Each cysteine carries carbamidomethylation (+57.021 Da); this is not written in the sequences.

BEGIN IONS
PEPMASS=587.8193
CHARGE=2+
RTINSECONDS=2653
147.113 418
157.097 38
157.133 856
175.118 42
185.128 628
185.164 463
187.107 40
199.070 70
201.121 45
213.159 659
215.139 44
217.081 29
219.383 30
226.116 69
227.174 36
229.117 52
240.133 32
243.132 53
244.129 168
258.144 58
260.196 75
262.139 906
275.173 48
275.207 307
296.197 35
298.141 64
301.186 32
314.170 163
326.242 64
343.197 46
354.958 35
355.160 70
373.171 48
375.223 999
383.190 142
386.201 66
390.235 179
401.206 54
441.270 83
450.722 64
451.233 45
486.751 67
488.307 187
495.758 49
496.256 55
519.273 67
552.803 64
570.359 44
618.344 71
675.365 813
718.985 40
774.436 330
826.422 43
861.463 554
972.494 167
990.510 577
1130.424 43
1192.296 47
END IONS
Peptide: ALESVGVEDKK - 99%
PTMs: none
Formula: C50H87N13O19
Calculated mass: 1173.6241 Da
Precursor error: -0.1 ppm
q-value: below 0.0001
Protein: Ribosome maturation factor RimP (rimP, Q6MMS8)
Protein positions: 114-124
Species: Bdellovibrio bacteriovorus
Explained peaks: 147.113 (y1); 275.207 (y2); 390.235 (y3); 519.273 (y4); 618.344 (y5); 675.365 (y6); 774.436 (y7); 861.463 (y8); 990.510 (y9); 495.758 (y9^2); 185.128 (b2); 314.170 (b3); 401.206 (b4); 972.494 (y9-H2O); 486.751 (y9-H2O^2); 383.190 (b4-H2O); 157.133 (a2); 157.097 (VG internal); 187.107 (SV internal); 199.070 (ES-H2O internal); 215.139 (LE-CO internal); 217.081 (ES internal); 229.117 (VE internal); 243.132 (LE internal); 244.129 (DK internal); 343.197 (SVGV internal); 355.160 (EDK-H2O internal); 373.171 (EDK internal); 496.256 (y9^2 M+1)

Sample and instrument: The sample: organism: Bdellovibrio bacteriovorus; material: cells; extract: whole cell extract; method: Q Exactive, HCD, 120 min gradient. Digestion: trypsin. Fragmentation used: HCD.